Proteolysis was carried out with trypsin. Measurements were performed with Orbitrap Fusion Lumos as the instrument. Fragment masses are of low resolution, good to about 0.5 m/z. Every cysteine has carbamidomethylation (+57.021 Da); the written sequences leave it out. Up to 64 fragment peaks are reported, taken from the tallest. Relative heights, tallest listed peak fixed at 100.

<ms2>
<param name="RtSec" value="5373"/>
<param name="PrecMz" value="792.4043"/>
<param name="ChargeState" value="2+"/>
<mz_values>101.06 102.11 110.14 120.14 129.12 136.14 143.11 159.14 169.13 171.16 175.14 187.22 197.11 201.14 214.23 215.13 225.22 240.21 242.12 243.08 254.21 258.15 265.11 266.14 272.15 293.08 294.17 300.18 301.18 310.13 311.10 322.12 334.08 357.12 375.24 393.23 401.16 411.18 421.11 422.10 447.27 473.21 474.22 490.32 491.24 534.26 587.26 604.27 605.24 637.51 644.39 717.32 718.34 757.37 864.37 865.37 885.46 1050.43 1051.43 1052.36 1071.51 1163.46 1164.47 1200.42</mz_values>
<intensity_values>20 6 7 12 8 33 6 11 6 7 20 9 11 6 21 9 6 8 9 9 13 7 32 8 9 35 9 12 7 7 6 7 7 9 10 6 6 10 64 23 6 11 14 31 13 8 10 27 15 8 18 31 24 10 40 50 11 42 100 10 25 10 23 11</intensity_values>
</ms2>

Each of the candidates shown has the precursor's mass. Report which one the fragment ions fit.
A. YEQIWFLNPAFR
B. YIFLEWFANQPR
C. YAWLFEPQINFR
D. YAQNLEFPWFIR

YEQIWFLNPAFR, listed as A. Matched b and y ions stand at 12 for A, 2 for B, 6 for C and 3 for D.

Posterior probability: 99%
Peak identities:
  120.14 immonium F
  159.14 immonium W
  175.14 y(1)
  265.11 a(2)
  293.08 b(2)
  322.12 y(2)
  375.24 y(3)-H2O
  393.23 y(3)
  421.11 b(3)
  422.10 b(3) isotope
  473.21 y(4)-NH3
  490.32 y(4)
  491.24 y(4) isotope
  534.26 b(4)
  587.26 y(5)-NH3
  604.27 y(5)
  717.32 y(6)
  864.37 y(7)
  1050.43 y(8)
  1163.46 y(9) or a(9)